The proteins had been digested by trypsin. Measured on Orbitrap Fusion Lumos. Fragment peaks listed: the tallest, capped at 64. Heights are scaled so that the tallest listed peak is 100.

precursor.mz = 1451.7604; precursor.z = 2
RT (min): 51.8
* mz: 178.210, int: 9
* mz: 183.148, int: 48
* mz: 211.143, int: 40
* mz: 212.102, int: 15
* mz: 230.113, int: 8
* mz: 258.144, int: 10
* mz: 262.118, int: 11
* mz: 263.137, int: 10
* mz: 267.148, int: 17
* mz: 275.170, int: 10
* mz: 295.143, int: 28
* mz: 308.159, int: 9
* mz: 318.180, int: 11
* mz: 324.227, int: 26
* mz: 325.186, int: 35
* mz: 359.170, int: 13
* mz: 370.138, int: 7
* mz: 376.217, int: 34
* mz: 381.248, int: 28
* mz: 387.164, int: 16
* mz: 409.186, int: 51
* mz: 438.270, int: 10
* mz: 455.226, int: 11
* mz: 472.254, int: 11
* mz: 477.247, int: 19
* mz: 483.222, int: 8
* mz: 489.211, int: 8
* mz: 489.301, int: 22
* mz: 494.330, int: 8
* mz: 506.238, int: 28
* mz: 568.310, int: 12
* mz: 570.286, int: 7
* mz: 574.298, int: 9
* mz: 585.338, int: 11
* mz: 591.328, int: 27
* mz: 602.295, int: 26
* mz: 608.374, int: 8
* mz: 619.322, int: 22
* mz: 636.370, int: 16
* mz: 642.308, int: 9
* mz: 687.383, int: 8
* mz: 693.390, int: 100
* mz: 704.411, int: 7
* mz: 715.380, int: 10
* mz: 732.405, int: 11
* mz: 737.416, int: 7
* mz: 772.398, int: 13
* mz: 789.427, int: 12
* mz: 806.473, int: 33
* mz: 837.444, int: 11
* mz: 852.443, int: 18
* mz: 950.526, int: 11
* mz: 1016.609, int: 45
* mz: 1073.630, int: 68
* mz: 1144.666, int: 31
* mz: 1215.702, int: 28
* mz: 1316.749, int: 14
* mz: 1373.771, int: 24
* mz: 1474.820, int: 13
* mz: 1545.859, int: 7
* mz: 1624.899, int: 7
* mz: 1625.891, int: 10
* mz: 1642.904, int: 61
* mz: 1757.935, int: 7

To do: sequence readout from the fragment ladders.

Precursor: m/z 1451.7604; charge: 2+; neutral mass: 2901.506 Da.

y ladder as read from the C-terminus, with water plus a proton (19.018) as the base:
y2 275.170: +256.152 = a gap that may be K + Q (this step gives no order)
y3 376.217: +101.047 = T
y4 489.301: +113.084 = L/I
y5 636.370: +147.069 = F
y6 693.390: +57.020 = G
y7 806.473: +113.083 = L/I
y9 1016.609: +210.136 = a gap that may be L/I + P (this step gives no order)
y10 1073.630: +57.021 = G
y11 1144.666: +71.036 = A
y12 1215.702: +71.036 = A
y13 1316.749: +101.047 = T
y14 1373.771: +57.022 = G
y15 1474.820: +101.049 = T
y16 1545.859: +71.039 = A
y17 1642.904: +97.045 = P
y18 1757.935: +115.031 = D
Last y -> MH+ (whole peptide): 1144.58 = an unassigned stretch

From the N-terminus, the b series, with one proton (1.007) as its origin:
b2 295.143: +294.136 = perhaps F + F
b3 409.186: +114.043 = N
b4 506.238: +97.052 = P
b5 619.322: +113.084 = L/I
b6 732.405: +113.083 = L/I
b7 789.427: +57.022 = G

The complement of y 1757.935 lies 356.16 from b 789.427: an unassigned stretch

What the steps support is <gap 294.136>NPLLG<gap 356.16>DPATGTAAG<gap 210.136>LGFLT<gap 256.152>; they leave the rest open. Read L as L or I.

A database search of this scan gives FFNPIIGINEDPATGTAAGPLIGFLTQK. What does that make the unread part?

294.136 = FF (calculated 294.137)
356.16 = INE (calculated 356.170)
210.136 = PL (calculated 210.137)
256.152 = QK (calculated 256.154)
The peptide's calculated mass is 2901.528 Da.

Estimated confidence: secure, 99%
Annotation: 183.148 is PI-CO internal; 211.143 is PI internal; 212.102 is NP internal; 230.113 is TQ internal; 258.144 is y2-NH3; 262.118 is FN internal; 267.148 is a2; 275.170 is y2; 295.143 is b2; 318.180 is IGF internal; 324.227 is PII internal; 325.186 is NPI internal; 359.170 is FNP internal; 376.217 is y3; 381.248 is PIIG internal; 409.186 is b3; 438.270 is NPII internal; 472.254 is FNPI internal; 489.211 is b4-NH3; 489.301 is y4; 494.330 is PIIGI internal; 506.238 is b4; 591.328 is a5; 602.295 is b5-NH3; 608.374 is PIIGIN internal; 619.322 is b5; 636.370 is y5; 687.383 is y14 2+; 693.390 is y6; 704.411 is a6; 715.380 is b6-NH3; 732.405 is b6; 772.398 is b7-NH3; 789.427 is b7; 806.473 is y7; 1016.609 is y9; 1073.630 is y10; 1144.666 is y11; 1215.702 is y12; 1316.749 is y13; 1373.771 is y14; 1474.820 is y15; 1545.859 is y16; 1624.899 is y17-H2O; 1625.891 is y17-NH3; 1642.904 is y17; 1757.935 is y18